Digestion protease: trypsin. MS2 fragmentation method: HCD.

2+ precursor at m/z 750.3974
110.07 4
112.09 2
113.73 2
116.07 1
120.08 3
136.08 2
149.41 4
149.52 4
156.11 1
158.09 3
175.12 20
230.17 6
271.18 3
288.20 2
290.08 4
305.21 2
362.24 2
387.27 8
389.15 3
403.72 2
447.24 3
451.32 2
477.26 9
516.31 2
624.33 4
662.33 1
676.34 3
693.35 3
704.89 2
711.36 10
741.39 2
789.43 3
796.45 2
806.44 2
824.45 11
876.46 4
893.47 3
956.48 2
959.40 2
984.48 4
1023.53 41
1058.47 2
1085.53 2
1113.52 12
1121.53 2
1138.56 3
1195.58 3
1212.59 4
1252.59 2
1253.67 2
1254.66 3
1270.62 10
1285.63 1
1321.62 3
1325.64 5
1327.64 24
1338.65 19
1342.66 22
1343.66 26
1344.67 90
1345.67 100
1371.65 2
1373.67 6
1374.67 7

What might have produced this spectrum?
* (+304.21)-GDFSLC(+57.02)EVLR (near certain)

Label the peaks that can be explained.
immonium R-NH3 at 112.09, immonium F at 120.08, y(1)-NH3 at 158.09, y(1) at 175.12, y(2)-NH3 at 271.18, y(2) at 288.20, cleaved tag at 305.21, b(1) at 362.24, y(3) at 387.27, int. C(+57.02)EV at 389.15, b(2) at 477.26, y(4) at 516.31, b(3) at 624.33, y(5) at 676.34, b(4)-H2O at 693.35, b(4) at 711.36, prec-H2O 2+ at 741.39, y(6) at 789.43, a(5) at 796.45, b(5)-H2O at 806.44, b(5) at 824.45, y(7) at 876.46, a(6) at 956.48, b(6) at 984.48, y(8) at 1023.53, a(7) at 1085.53, b(7) at 1113.52, y(9)-NH3 at 1121.53, y(9) at 1138.56, b(8) at 1212.59

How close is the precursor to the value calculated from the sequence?
By calculation the m/z is 750.3960, which means an error of +1.9 ppm.

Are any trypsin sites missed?
Zero.

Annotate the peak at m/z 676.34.
m/z 676.34 corresponds to y(5), i.e. the last 5 residues (CEVLR), charge 1+.

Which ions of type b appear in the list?
b1, b2, b3, b4, b5, b6, b7 and b8.